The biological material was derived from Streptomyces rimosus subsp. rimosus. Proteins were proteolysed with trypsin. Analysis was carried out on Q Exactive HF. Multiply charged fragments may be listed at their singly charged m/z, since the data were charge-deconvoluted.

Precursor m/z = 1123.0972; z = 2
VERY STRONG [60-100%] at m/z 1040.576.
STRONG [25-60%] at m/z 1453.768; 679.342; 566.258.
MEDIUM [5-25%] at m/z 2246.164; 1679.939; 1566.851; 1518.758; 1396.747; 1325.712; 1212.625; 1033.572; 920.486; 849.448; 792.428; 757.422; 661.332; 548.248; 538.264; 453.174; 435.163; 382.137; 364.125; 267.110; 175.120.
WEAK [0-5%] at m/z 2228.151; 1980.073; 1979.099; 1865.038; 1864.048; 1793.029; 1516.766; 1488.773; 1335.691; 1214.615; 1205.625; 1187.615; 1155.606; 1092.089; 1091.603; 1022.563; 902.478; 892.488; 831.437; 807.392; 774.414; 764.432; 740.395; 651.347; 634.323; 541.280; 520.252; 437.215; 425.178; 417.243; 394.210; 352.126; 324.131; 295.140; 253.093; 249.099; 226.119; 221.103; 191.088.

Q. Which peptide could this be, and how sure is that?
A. EHDAILLGAIGDPSVPSGVLER
Assignment confidence: confident, 99%
Close rivals: none in contention

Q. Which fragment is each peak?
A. 1040.576 = y10; 1453.768 = y15; 679.342 = b6; 566.258 = b5; 1566.851 = y16; 1679.939 = y17; 757.422 = y7; 1212.625 = y12; 453.174 = b4; 792.428 = b7; 920.486 = b9; 1325.712 = y13; 435.163 = b4-18; 548.248 = b5-18; 1396.747 = y14; 267.110 = b2; 382.137 = b3; 849.448 = b8; 538.264 = a5; 1033.572 = b10; 661.332 = b6-18; 175.120 = y1; 364.125 = b3-18; 1205.625 = b12; 1793.029 = y18; 1155.606 = y11; 651.347 = a6; 249.099 = b2-18; 1022.563 = y10-18; 774.414 = b7-18; 831.437 = b8-18; 437.215 = int(HDAI); 1865.038 = y19 iso1; 902.478 = b9-18; 1979.099 = y20; 740.395 = y7-17; 892.488 = a9; 417.243 = y3; 764.432 = a7; 1488.773 = b15; 324.131 = int(HDA); 1864.048 = y19; 1187.615 = b12-18; 253.093 = int(HD); 425.178 = a4

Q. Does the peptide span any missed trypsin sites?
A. There are none.

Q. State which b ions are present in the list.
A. b2, b3, b4, b5, b6, b7, b8, b9, b10, b12 and b15.

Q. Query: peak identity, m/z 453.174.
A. The signal at m/z 453.174 corresponds to b4, namely the first 4 residues (EHDA), charge 1+.